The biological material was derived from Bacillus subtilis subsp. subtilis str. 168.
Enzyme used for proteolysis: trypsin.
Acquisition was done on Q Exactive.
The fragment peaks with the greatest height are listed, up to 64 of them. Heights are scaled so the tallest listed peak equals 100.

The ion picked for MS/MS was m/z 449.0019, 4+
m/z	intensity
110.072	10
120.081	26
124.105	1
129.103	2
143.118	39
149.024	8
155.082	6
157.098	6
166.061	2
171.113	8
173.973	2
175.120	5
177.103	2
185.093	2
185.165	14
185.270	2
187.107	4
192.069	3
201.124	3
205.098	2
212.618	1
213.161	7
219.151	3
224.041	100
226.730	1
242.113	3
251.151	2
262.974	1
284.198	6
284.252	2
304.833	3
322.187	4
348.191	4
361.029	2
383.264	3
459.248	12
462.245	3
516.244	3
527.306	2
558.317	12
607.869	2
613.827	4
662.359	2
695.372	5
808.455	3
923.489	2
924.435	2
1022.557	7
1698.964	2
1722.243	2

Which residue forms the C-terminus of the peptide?
The residue is arginine (R).

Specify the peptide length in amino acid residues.
Number of residues: 16.

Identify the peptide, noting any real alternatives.
  GLLVSPGFVDLHVHFR - 0.99

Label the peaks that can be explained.
143.118	a2
120.081	imm(F)
185.165	int LV-CO
459.248	y3
558.317	y4
110.072	imm(H)
171.113	b2
213.161	int LV
1022.557	y8
284.198	b3
155.082	int PG
157.098	int SP-CO
695.372	y5
175.120	y1
613.827	y10^2
322.187	y2
348.191	y5^2
187.107	int VS
516.244	int PGFVD
808.455	y6
462.245	y7^2
242.113	int SPG
383.264	b4
177.103	int GF-CO
205.098	int GF
185.093	int SP
923.489	y7
662.359	y11^2
251.151	int LH

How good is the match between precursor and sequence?
m/z (calc) = 449.0019; error = 0.0 ppm.

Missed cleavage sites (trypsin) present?
None were missed.

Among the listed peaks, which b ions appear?
b2, b3 and b4.

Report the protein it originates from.
Dihydroorotase (pyrC, P25995), residues 48 to 63.